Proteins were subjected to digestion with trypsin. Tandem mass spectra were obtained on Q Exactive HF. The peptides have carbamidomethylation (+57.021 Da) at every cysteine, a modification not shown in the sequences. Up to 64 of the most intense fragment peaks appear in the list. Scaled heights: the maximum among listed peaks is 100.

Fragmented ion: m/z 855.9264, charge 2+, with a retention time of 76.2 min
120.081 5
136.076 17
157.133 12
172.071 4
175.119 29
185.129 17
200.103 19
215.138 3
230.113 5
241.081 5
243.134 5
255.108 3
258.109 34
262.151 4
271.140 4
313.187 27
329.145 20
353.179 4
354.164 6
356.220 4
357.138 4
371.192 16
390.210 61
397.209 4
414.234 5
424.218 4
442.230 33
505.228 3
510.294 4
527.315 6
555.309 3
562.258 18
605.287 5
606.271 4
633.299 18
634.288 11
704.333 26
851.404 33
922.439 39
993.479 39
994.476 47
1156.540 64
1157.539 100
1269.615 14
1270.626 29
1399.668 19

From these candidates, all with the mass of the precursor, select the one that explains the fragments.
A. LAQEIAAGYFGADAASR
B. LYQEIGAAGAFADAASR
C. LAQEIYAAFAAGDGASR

Best fit: C
b and y ions matched to peaks: 8 for A, 2 for B and 15 for C.

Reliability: high
Ion assignments: 120.081: Imm-F | 136.076: Imm-Y | 157.133: a2 | 175.119: y1 | 185.129: b2 | 200.103: int AQ | 215.138: int EI-CO | 230.113: int QE-CO | 243.134: int EI | 258.109: int QE | 262.151: y2 | 313.187: b3 | 329.145: int AQE | 371.192: int QEI | 390.210: y4 | 414.234: a4 | 424.218: b4-H2O | 442.230: b4 | 527.315: a5 | 555.309: b5 | 562.258: y6 | 633.299: y7 | 704.333: y8 | 851.404: y9 | 922.439: y10 | 993.479: y11 | 994.476: y11 isotope | 1156.540: y12 | 1269.615: y13